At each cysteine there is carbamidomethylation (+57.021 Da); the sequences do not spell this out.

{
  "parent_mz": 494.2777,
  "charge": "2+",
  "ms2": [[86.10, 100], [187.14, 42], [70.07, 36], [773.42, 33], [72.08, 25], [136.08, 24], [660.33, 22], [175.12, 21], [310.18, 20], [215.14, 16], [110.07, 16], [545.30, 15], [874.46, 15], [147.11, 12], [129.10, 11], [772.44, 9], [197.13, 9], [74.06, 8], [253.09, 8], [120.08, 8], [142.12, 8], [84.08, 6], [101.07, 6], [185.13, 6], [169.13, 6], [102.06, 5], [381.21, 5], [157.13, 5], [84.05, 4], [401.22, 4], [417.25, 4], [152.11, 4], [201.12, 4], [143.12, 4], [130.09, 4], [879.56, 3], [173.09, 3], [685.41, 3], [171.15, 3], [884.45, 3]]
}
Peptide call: LTLDQLER (0.99)
Mods: none; Precursor mass error: +1.2 ppm; Intensity explained: 56%; Bonds covered: 6 of 7; Protein match: site-specific DNA-methyltransferase (adenine-specific) (SRIMR7_20875, A0ABY3Z3A6); Residues: 4-11; Protein's organism: Streptomyces rimosus; Precursor neutral mass: 986.541 Da
Identified fragments: 74.06 (imm T) | 84.05 (imm E-H2O) | 86.10 (imm L/I) | 101.07 (imm Q) | 102.06 (imm E) | 175.12 (y1+) | 187.14 (a2+) | 197.13 (b2-H2O+) | 215.14 (b2+) | 417.25 (y3+) | 545.30 (y4+) | 660.33 (y5+) | 773.42 (y6+) | 874.46 (y7+)

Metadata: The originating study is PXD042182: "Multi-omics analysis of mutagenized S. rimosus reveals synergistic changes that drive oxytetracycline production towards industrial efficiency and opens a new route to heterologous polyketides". Species sampled: Streptomyces rimosus subsp. rimosus. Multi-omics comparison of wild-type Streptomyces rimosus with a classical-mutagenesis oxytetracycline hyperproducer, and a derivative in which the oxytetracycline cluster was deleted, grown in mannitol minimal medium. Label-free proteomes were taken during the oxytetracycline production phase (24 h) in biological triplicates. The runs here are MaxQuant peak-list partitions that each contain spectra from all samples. Digestion enzyme: trypsin. Data acquired on Q Exactive HF. Fragment peaks have been charge-reduced to 1+ wherever their charge could be determined.